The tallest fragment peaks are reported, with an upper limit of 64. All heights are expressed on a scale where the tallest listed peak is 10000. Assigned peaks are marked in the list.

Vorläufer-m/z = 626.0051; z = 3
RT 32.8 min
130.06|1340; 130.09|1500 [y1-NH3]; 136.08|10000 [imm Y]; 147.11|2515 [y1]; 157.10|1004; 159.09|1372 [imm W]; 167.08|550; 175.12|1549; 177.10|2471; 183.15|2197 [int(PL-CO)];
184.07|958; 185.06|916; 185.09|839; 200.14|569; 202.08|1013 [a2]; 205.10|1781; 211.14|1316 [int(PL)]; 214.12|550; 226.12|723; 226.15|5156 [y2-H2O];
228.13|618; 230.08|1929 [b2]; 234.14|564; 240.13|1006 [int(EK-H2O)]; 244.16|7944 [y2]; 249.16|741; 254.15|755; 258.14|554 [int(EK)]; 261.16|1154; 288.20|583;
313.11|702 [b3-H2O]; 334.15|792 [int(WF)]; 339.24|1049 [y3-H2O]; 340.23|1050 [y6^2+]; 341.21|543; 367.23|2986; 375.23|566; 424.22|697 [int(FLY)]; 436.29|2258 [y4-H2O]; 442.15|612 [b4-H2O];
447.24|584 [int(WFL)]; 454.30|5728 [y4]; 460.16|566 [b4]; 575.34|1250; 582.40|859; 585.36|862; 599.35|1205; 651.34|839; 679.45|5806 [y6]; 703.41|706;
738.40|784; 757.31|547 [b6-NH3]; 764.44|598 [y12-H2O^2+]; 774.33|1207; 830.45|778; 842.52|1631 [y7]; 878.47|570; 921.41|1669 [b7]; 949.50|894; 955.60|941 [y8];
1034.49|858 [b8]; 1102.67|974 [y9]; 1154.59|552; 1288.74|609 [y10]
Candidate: NDTEKWFLYPKPLPK (confident, 99%)
Modifications: none; Calculated mass: 1874.9931 Da; Mass error: +0.2 ppm; Intensity explained: 67%; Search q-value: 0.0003; Protein match: Inactive deaminase YJL070C (YJL070C, P40361); Residues: 150-164; Organism: Saccharomyces cerevisiae

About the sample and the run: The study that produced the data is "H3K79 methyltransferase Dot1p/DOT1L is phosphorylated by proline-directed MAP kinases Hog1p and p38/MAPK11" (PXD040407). Material from Saccharomyces cerevisiae was analysed. For digestion, trypsin was used. Measurements were performed with Q Exactive HF as the instrument.